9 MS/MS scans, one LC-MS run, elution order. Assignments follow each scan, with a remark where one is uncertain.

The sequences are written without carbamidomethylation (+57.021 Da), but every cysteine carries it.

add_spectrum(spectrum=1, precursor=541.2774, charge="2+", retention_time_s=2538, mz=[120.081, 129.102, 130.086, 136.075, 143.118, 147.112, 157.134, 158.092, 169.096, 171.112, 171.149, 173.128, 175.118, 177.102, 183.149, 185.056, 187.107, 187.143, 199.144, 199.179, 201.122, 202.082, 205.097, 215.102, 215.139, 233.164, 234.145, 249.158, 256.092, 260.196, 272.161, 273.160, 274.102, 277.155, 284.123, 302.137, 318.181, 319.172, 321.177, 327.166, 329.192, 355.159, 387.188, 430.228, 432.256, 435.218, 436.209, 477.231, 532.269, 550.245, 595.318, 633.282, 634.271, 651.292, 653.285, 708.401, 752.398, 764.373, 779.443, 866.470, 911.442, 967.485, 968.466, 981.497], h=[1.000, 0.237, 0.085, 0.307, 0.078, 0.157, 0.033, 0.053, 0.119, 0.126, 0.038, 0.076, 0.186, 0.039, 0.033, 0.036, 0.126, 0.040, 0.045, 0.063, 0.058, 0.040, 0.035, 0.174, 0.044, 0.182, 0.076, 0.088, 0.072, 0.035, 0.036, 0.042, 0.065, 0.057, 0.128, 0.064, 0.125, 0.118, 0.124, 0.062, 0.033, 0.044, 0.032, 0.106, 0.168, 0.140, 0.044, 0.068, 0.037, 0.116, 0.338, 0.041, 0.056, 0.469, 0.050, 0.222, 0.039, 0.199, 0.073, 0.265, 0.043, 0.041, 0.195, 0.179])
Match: LGFITN(deam)NSSK (55%); or LGFITNN(deam)SSK (45%)
Organism: Mus musculus | Measured neutral mass: 1080.540 Da
Fragment matches, taking the likeliest candidate: 147.112 = y1, 234.145 = y2, 321.177 = y3, 435.218 = y4, 550.245 = y5, 651.292 = y6, 764.373 = y7, 911.442 = y8, 968.466 = y9, 171.112 = b2, 318.181 = b3, 129.102 = y1-H2O, 130.086 = y1-NH3, 633.282 = y6-H2O, 634.271 = y6-NH3, 143.118 = a2, 532.269 = p-H2O 2+, 177.102 = GF-CO internal, 187.143 = IT-CO internal, 202.082 = NS internal, 205.097 = GF internal, 215.139 = IT internal, 477.231 = FITN(deam) internal, 120.081 = imm. F

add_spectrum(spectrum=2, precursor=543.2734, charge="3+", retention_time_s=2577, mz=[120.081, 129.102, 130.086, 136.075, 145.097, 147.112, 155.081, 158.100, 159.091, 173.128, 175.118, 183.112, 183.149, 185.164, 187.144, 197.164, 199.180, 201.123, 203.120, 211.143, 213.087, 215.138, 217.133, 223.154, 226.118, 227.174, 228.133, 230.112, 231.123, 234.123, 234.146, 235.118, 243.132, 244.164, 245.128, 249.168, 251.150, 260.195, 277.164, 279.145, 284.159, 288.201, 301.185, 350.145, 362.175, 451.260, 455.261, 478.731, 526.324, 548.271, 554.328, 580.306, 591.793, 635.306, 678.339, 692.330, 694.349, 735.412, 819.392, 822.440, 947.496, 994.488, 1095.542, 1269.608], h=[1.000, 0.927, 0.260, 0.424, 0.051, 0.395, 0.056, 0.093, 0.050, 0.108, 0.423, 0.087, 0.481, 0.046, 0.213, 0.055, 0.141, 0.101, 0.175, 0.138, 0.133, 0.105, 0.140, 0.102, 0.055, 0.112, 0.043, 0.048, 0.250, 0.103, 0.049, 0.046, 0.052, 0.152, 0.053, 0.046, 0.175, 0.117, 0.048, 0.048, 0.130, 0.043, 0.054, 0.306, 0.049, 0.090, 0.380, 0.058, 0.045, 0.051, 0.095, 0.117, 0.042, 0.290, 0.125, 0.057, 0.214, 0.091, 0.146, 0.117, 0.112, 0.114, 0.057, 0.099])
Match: FPISSTGDKNELYR via the M+1 peak (99%)
Elemental formula: C72H111N19O24 | Intensity explained: 32% | Organism: Mus musculus | Measured neutral mass: 1626.798 Da (M+1 peak)
Fragment matches: 175.118 = y1, 451.260 = y3, 580.306 = y4, 694.349 = y5, 822.440 = y6, 994.488 = y8, 1095.542 = y9, 548.271 = y9 2+, 591.793 = y10 2+, 1269.608 = y11, 635.306 = y11 2+, 245.128 = b2, 217.133 = a2, 120.081 = imm. F, 136.075 = imm. Y

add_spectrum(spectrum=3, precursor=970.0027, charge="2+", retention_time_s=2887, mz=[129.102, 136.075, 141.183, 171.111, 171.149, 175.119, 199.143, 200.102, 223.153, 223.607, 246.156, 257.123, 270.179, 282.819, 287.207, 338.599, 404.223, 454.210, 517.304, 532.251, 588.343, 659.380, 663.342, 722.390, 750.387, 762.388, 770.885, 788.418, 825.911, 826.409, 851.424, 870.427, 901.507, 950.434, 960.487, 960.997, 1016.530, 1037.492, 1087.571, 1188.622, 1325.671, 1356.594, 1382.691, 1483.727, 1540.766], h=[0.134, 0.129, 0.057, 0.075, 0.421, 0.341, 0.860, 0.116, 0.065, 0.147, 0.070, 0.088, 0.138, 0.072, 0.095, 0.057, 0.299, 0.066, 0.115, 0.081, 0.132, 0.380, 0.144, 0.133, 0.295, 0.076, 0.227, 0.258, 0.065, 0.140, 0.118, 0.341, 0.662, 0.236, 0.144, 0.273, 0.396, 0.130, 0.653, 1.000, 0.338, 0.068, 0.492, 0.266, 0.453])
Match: VVAQGTGHTADLEAALGTAR via the M+1 peak (99%)
Elemental formula: C81H136N26O29 | Intensity explained: 88% | Organism: Mus musculus | Measured neutral mass: 1937.991 Da (M+1 peak)
Fragment matches: 175.119 = y1, 246.156 = y2, 404.223 = y4, 517.304 = y5, 588.343 = y6, 659.380 = y7, 788.418 = y8, 901.507 = y9, 1016.530 = y10, 1087.571 = y11, 1188.622 = y12, 1325.671 = y13, 663.342 = y13 2+, 1382.691 = y14, 1483.727 = y15, 1540.766 = y16, 770.885 = y16 2+, 870.427 = y18 2+, 199.143 = b2, 270.179 = b3, 750.387 = b8, 851.424 = b9, 1037.492 = b11, 825.911 = y17-H2O 2+, 826.409 = y17-NH3 2+, 171.149 = a2, 722.390 = a8, 960.487 = p-H2O 2+, 960.997 = p-NH3 2+, 171.111 = VA internal, 200.102 = AQ internal, 257.123 = AQG internal

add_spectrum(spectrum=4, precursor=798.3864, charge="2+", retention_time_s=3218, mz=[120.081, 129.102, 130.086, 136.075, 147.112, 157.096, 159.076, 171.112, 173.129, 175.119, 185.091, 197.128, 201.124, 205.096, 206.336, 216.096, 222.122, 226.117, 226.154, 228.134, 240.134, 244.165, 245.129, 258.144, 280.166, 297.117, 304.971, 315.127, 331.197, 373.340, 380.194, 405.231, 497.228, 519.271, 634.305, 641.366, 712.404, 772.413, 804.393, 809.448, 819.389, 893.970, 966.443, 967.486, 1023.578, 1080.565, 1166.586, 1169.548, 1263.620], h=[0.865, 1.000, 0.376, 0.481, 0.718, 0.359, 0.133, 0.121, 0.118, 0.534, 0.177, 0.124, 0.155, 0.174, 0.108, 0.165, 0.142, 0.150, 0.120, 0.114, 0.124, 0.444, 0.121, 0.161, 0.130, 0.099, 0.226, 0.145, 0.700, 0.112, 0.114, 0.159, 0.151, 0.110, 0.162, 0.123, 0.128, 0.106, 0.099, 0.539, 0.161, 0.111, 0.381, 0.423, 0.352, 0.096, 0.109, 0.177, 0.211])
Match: FGQPSLFGQN(deam)STPSK (98%)
Elemental formula: C71H106N18O24 | Intensity explained: 41% | Organism: Mus musculus | Measured neutral mass: 1594.758 Da
Fragment matches: 147.112 = y1, 331.197 = y3, 519.271 = y5, 634.305 = y6, 819.389 = y8, 966.443 = y9, 1166.586 = y11, 1263.620 = y12, 205.096 = b2, 129.102 = y1-H2O, 130.086 = y1-NH3, 120.081 = imm. F

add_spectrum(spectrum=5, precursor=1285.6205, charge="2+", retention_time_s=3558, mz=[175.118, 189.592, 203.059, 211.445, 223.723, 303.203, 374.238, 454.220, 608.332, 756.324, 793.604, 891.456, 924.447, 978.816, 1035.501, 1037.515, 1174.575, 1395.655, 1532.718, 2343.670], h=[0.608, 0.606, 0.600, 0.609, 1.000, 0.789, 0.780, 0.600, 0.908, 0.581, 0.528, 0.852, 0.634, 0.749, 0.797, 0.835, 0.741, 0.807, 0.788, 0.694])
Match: ELQTVSEHIHSCLGSPADSFAGVK via the M+1 peak (90%)
Elemental formula: C110H173N31O38S | Intensity explained: 55% | Organism: Mus musculus | Measured neutral mass: 2569.226 Da (M+1 peak)
Fragment matches: 303.203 = y3, 374.238 = y4, 608.332 = y6, 891.456 = y9, 1035.501 = y11, 1395.655 = y14, 1532.718 = y15, 924.447 = b8, 1037.515 = b9, 1174.575 = b10

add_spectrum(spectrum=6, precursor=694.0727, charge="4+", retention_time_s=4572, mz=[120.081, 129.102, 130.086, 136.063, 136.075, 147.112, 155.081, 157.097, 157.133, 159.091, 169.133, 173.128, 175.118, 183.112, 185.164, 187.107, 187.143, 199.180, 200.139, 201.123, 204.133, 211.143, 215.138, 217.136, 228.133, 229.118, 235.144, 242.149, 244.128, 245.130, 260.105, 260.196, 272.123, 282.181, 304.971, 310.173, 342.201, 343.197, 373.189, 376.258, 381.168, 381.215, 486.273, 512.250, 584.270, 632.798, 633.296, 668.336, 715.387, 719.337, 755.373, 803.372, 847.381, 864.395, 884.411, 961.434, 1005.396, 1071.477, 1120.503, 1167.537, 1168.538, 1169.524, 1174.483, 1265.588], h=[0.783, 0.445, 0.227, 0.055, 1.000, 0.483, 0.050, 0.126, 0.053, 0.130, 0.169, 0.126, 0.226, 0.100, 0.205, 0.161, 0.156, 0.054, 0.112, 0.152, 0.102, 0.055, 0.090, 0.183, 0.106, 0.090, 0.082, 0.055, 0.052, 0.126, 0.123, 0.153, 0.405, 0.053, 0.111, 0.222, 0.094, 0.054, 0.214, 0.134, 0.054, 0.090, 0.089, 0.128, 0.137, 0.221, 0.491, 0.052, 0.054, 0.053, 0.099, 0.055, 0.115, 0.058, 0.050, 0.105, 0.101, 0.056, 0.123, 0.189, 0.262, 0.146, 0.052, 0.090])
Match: VGDVYGFLVEHHVQMEEYQMAYK via the M+1 peak (90%)
Elemental formula: C126H182N30O37S2 | Intensity explained: 49% | Measured neutral mass: 2772.262 Da (M+1 peak)
Fragment matches: 147.112 = y1, 310.173 = y2, 381.215 = y3, 512.250 = y4, 803.372 = y6, 847.381 = y13 2+, 961.434 = y15 2+, 157.097 = b2, 272.123 = b3, 130.086 = y1-NH3, 1174.483 = y9-H2O, 668.336 = b12-H2O 2+, 129.102 = a2, 244.128 = a3, 200.139 = VQ-CO internal, 201.123 = VE-CO internal, 228.133 = VQ internal, 229.118 = VE internal, 260.105 = QM internal, 342.201 = LVE internal, 120.081 = imm. F, 136.075 = imm. Y

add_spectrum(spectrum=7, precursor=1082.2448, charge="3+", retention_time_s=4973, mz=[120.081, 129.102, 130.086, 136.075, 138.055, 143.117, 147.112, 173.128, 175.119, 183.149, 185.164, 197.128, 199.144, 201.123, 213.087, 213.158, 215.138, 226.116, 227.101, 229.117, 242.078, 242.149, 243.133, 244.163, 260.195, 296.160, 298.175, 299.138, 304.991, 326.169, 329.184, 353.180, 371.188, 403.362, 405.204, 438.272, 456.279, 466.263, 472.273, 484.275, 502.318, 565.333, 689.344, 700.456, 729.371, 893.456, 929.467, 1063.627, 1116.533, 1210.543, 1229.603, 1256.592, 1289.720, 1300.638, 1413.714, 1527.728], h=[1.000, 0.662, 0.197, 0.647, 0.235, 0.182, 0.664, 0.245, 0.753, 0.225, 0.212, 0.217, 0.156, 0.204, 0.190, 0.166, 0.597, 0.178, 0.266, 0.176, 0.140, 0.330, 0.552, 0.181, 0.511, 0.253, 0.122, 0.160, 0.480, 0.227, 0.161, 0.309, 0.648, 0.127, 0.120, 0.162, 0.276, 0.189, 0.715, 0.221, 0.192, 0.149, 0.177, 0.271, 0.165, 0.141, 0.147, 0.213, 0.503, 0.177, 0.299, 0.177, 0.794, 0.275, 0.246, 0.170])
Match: ELAGIVGSLNSENKVDLTNPEYTVVVEIIK via the M+1 peak (80%); or anything else (20%)
Measured neutral mass: 3243.713 Da (M+1 peak)
Fragment matches: 147.112 = y1, 260.195 = y2, 502.318 = y4, 700.456 = y6, 1063.627 = y9, 1289.720 = y11, 243.133 = b2, 371.188 = b4, 484.275 = b5, 129.102 = y1-H2O, 130.086 = y1-NH3, 296.160 = b3-H2O, 353.180 = b4-H2O, 466.263 = b5-H2O, 565.333 = b6-H2O, 215.138 = a2, 456.279 = a5, 242.149 = LAG internal, 689.344 = PEYTVV internal, 136.075 = imm. Y

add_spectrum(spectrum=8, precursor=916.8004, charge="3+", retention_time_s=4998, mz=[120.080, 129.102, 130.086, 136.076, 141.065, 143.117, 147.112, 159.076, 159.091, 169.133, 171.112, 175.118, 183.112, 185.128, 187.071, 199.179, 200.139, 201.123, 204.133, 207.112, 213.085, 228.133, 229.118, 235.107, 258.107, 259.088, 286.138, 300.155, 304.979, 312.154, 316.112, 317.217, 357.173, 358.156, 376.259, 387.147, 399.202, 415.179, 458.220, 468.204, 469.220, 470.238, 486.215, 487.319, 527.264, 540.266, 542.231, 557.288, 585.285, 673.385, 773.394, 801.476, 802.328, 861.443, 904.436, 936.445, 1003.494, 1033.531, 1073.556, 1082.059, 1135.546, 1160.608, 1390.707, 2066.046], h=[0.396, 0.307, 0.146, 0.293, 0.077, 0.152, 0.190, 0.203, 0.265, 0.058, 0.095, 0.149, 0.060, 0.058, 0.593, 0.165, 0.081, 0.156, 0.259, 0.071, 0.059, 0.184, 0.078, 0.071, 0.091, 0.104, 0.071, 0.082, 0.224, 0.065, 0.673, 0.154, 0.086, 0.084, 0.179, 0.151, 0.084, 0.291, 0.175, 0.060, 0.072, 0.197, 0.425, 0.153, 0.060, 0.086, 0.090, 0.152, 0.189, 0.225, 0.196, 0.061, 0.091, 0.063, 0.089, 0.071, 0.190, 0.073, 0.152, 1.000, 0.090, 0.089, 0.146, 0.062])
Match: GEEVAVPPGFAGFVMVTEEKGEGLIGK via the M+1 peak (99%)
Elemental formula: C124H195N29O39S | Intensity explained: 66% | Organism: Mus musculus | Measured neutral mass: 2747.379 Da (M+1 peak)
Fragment matches: 147.112 = y1, 204.133 = y2, 317.217 = y3, 487.319 = y5, 673.385 = y7, 801.476 = y8, 1160.608 = y11, 1390.707 = y13, 2066.046 = y20, 1033.531 = y20 2+, 1082.059 = y21 2+, 187.071 = b2, 316.112 = b3, 415.179 = b4, 486.215 = b5, 585.285 = b6, 129.102 = y1-H2O, 130.086 = y1-NH3, 468.204 = b5-H2O, 159.076 = a2, 458.220 = a5, 557.288 = a6, 143.117 = VA-CO internal, 171.112 = VA internal, 183.112 = VT-H2O internal, 201.123 = VT internal, 229.118 = EV internal, 300.155 = EVA internal, 357.173 = GEGL internal, 358.156 = EEV internal, 399.202 = PPGF internal, 470.238 = PPGFA internal, 120.080 = imm. F

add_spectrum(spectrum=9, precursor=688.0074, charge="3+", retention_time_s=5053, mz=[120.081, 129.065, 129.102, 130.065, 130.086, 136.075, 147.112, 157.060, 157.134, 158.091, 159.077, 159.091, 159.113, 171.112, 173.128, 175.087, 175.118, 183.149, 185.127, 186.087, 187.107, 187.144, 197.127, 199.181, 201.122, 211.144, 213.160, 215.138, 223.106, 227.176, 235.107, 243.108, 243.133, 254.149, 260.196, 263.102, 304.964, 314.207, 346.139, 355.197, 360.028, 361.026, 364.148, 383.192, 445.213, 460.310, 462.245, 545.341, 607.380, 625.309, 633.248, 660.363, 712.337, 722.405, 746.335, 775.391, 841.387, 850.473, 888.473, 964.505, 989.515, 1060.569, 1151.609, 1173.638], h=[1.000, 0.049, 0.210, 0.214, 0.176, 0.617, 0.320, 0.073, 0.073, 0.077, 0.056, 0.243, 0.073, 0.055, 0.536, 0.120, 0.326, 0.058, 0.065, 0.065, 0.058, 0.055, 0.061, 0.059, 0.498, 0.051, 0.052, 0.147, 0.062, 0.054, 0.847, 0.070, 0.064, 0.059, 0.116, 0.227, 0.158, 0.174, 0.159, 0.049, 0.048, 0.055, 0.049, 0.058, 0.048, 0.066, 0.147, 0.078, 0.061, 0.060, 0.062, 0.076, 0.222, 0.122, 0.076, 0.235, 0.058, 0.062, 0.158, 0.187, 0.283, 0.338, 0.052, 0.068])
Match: DFTEGTLFSVNQDFSLIK via the M+1 peak (99%)
Elemental formula: C94H141N21O31 | Intensity explained: 39% | Organism: Mus musculus | Measured neutral mass: 2061.000 Da (M+1 peak)
Fragment matches: 147.112 = y1, 260.196 = y2, 187.144 = y3 2+, 460.310 = y4, 607.380 = y5, 722.405 = y6, 964.505 = y8, 263.102 = b2, 364.148 = b3, 129.102 = y1-H2O, 130.086 = y1-NH3, 346.139 = b3-H2O, 633.248 = b6-H2O, 746.335 = b7-H2O, 235.107 = a2, 314.207 = SLI internal, 120.081 = imm. F

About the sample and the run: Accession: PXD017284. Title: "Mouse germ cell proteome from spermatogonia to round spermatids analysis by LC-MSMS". Biological source: Mus musculus. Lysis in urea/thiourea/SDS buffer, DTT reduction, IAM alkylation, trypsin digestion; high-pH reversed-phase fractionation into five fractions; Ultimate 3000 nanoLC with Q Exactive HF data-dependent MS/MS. Experimental condition: material: male germ cells; fraction: fraction 3. For digestion, trypsin was used. Instrument: Q Exactive HF; fragmentation: HCD.